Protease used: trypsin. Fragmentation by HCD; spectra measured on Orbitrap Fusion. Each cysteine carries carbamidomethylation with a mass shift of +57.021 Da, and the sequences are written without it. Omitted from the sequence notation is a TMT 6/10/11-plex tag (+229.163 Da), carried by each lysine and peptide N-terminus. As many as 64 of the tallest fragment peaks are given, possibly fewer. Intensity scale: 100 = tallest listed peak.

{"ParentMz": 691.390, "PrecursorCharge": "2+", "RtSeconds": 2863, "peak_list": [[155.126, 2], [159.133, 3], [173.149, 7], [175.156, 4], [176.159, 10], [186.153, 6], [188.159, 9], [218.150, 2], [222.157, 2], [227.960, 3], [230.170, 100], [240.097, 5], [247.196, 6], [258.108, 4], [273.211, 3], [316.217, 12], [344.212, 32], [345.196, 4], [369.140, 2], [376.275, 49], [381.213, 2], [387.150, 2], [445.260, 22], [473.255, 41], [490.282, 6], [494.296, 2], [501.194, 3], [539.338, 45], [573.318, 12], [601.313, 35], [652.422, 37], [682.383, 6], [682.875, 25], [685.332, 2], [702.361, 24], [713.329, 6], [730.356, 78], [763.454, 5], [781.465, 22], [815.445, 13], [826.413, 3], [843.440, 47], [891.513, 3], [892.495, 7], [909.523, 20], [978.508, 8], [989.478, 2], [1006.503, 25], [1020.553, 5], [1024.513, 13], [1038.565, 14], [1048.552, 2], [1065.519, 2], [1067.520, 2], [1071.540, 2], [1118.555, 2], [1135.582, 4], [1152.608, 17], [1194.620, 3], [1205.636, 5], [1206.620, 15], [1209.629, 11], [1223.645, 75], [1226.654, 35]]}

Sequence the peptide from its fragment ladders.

The precursor, m/z 691.390 with charge state 2+, has neutral mass 1380.765 Da.

y series | from C-terminus | start H2O + H+ (19.018):
y1 376.275: +357.257 = K(+229.16)
y2 539.338: +163.063 = Y
y3 652.422: +113.084 = L/I
y4 781.465: +129.043 = E
y5 909.523: +128.058 = Q
y6 1038.565: +129.042 = E
Remainder from the last y ion to MH+: 343.21 = N with the terminal +229.16

b series from the N-terminal end, starting value H+ (1.007):
b1 344.212: +343.205 = N with the terminal +229.16
b2 473.255: +129.043 = E
b3 601.313: +128.058 = Q
b4 730.356: +129.043 = E
b5 843.440: +113.084 = L/I
b6 1006.503: +163.063 = Y
Difference between MH+ less water and the last b ion: 357.26 = K(+229.16)

NEQELYK matches; calculated mass 1380.765 Da. The mass differences alone cannot distinguish L from I.

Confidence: 0.99
Assigned peaks: tag ion = 230.170, b4 = 730.356, y1 = 376.275, b5 = 843.440, y2 = 539.338, b2 = 473.255, y3 = 652.422, b3 = 601.313, b1 = 344.212, b6 = 1006.503, precursor-NH3++ = 682.875, a4 = 702.361, y4 = 781.465, a2 = 445.260, y5 = 909.523, y6 = 1038.565, a5 = 815.445, a1 = 316.217, a3 = 573.318, a6 = 978.508, y5-NH3 = 892.495, b4-NH3 = 713.329, precursor-H2O++ = 682.383, y6-H2O = 1020.553, y4-H2O = 763.454, int. EQ-H2O = 240.097, int. EQ = 258.108, b5-NH3 = 826.413, y5-H2O = 891.513, b6-NH3 = 989.478, int. EQE = 387.150, int. EQE-H2O = 369.140